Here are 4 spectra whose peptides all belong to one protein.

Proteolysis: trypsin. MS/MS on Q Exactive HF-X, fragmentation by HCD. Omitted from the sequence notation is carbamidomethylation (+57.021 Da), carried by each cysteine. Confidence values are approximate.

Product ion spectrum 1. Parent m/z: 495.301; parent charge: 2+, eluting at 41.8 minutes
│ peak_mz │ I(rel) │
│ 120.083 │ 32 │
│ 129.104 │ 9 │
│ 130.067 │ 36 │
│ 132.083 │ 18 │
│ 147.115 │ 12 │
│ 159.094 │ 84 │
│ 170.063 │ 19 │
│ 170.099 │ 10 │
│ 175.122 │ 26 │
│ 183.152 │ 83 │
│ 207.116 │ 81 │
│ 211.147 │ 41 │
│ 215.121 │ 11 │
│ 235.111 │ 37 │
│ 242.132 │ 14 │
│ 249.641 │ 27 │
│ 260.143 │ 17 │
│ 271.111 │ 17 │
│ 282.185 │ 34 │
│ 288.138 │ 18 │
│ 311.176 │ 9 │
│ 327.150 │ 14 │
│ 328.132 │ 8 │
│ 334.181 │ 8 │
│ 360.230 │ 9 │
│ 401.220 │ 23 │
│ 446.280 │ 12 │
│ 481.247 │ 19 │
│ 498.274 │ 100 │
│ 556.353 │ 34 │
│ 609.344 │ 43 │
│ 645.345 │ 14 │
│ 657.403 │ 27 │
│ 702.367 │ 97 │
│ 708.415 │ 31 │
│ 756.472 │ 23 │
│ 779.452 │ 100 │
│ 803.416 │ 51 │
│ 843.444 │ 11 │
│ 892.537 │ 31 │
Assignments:
ion	m/z
y1	175.122
y4	446.280
y5	609.344
y6	708.415
y7	779.452
y8	892.537
b2	211.147
b3	282.185
a2	183.152
internal-AVY	334.181
Proposed peptide: PLAVYAVTR
Confidence: secure
Other contenders: nothing close

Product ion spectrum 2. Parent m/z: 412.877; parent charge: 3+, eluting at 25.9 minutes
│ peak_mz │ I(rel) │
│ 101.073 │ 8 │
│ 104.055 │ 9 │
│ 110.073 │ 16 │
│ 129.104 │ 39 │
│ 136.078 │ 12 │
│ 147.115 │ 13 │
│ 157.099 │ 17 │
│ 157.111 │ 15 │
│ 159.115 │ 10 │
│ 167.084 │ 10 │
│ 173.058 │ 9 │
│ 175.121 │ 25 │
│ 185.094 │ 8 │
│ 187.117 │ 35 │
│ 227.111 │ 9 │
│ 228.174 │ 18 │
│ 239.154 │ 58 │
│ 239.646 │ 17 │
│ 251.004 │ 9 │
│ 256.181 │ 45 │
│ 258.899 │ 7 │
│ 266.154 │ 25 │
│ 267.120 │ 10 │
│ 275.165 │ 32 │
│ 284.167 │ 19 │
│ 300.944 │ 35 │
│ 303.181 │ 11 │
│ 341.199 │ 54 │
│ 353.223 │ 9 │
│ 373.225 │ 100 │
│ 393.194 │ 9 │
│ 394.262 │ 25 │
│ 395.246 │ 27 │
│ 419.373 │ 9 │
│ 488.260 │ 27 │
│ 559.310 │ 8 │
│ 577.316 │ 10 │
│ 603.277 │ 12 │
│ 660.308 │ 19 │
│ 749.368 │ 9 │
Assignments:
ion	m/z
y1	175.121
y3	373.225
y3++	187.117
y5	603.277
y6	660.308
b4	393.194
b6	577.316
b8	749.368
y1-H2O	157.111
b6-H2O	559.310
immonium H	110.073
Proposed peptide: GPHTLAGDDPTR
Confidence: secure
Other contenders: nothing close

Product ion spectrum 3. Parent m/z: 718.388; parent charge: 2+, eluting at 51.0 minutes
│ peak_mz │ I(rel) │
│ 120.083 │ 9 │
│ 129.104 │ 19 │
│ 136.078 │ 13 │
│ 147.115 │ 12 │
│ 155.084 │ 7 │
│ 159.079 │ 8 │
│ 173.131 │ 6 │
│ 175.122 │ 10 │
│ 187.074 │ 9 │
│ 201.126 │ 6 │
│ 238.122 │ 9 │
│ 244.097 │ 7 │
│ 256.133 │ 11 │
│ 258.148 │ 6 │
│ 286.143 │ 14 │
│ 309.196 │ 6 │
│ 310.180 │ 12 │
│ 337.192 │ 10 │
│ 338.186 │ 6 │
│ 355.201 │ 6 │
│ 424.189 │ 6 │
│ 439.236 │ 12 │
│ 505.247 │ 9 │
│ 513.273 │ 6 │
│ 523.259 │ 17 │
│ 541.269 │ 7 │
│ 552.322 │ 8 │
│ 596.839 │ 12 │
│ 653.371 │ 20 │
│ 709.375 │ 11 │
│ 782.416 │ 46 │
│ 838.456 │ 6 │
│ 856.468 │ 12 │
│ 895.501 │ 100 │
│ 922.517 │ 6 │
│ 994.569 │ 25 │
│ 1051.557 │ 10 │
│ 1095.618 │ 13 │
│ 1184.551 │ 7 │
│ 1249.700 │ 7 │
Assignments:
ion	m/z
y1	175.122
y2	338.186
y3	439.236
y4	552.322
y5	653.371
y6	782.416
y7	895.501
y8	994.569
y9	1095.618
y10++	596.839
y11	1249.700
b2	187.074
b3	244.097
b6	541.269
b5-H2O	424.189
b6-H2O	523.259
a2	159.079
a6	513.273
precursor-H2O++	709.375
internal-GP	155.084
internal-TV-CO	173.131
internal-TV	201.126
internal-GPT-H2O	238.122
internal-GPT	256.133
internal-GPTV	355.201
immonium Y	136.078
Proposed peptide: GEGPTVIETLTYR
Confidence: secure
Other contenders: nothing close

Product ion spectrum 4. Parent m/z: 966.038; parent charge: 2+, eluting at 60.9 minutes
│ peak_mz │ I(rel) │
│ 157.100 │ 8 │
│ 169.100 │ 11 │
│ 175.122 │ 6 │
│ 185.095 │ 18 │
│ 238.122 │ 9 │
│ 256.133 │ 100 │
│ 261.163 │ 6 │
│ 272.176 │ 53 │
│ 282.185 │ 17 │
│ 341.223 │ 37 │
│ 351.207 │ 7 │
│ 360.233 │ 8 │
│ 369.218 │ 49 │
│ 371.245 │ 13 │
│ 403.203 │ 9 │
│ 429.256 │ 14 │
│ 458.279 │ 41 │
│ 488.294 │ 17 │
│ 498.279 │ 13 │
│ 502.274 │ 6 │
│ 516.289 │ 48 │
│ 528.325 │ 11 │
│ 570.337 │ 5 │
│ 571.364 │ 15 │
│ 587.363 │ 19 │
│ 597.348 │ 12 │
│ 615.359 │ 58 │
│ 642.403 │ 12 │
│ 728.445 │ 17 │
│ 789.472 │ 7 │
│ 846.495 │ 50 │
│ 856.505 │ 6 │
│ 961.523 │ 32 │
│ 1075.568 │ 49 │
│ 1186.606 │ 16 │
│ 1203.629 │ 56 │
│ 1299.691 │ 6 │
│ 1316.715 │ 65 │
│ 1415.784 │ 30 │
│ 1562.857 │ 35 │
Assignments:
ion	m/z
y1	175.122
y2	272.176
y3	371.245
y4	458.279
y5	571.364
y6	642.403
y7	789.472
y8	846.495
y9	961.523
y10	1075.568
y11	1203.629
y12	1316.715
y13	1415.784
y14	1562.857
b2	185.095
b3	256.133
b4	369.218
b5	516.289
b6	615.359
b7	728.445
b8	856.505
y11-NH3	1186.606
y12-NH3	1299.691
b3-H2O	238.122
b4-H2O	351.207
b5-H2O	498.279
b6-H2O	597.348
a2	157.100
a4	341.223
a5	488.294
a6	587.363
internal-PA	169.100
internal-IF	261.163
internal-PAI	282.185
internal-IFV	360.233
internal-PAIF	429.256
internal-PAIFV	528.325
Proposed peptide: SPAIFVIQNN(deam)GFAISVPR
Confidence: secure
Other contenders: nothing close

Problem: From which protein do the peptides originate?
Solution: Pyruvate dehydrogenase E1 component subunit alpha (pdhA, A0A1D2LH44, Brochothrix thermosphacta).

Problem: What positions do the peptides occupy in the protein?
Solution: SPAIFVIQNNGFAISVPR (196-213), PLAVYAVTR (241-249), GEGPTVIETLTYR (258-270), GPHTLAGDDPTR (272-283).

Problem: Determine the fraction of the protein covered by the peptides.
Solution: 52 out of 371 residues (14%).